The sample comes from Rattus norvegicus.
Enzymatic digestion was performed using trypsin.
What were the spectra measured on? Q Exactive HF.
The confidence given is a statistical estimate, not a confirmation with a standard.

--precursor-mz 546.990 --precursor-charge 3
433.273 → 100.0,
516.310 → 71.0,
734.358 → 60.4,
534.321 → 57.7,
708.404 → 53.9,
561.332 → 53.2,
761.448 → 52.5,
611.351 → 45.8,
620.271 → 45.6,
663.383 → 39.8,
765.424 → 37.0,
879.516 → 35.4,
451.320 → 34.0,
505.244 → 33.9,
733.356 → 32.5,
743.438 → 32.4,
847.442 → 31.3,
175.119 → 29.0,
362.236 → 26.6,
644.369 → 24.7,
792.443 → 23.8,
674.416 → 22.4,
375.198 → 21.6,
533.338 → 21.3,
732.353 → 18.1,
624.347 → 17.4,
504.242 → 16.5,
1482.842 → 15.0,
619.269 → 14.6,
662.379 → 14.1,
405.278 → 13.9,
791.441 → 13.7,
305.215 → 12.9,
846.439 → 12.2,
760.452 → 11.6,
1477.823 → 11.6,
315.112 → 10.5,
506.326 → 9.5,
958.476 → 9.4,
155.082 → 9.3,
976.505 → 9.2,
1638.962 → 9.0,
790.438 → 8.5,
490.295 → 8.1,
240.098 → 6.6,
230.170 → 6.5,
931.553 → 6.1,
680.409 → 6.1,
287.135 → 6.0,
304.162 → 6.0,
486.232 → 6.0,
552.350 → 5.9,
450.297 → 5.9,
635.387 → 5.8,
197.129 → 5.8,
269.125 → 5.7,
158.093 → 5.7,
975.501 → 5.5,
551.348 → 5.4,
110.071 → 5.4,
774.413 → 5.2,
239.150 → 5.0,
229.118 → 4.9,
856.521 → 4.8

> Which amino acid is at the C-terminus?
Residue: lysine (K).

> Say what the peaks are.
- y1 +K[TMTpro], 451.320
- y2 +C[Carbamidomethyl], 611.351
- y3 +P, 708.404
- y4 +G, 765.424
- b1 +[TMTpro]-Q, 433.273
- b2 +Q, 561.332
- b3 +L, 674.416
- b4 +S, 761.448
- b6 +IG, 931.553
- b4-H2O, 743.438
- b5-H2O, 856.521
- a1, 405.278
- a2, 533.338
- int(GPC[Carbamidomethyl]), 315.112
- tag ion, 305.215

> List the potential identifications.
[TMTpro]-QQLSIGPC[Carbamidomethyl]K[TMTpro] [0.99]
Probably co-isolated: [TMTpro]-GATQQILDEAER, charge 3, m/z 545.63; its peaks: y1 175.119, y2 304.162, y3 375.198, y4 504.242, b3 534.321, y5 619.269, b4 662.379, y6 732.353, b5 790.438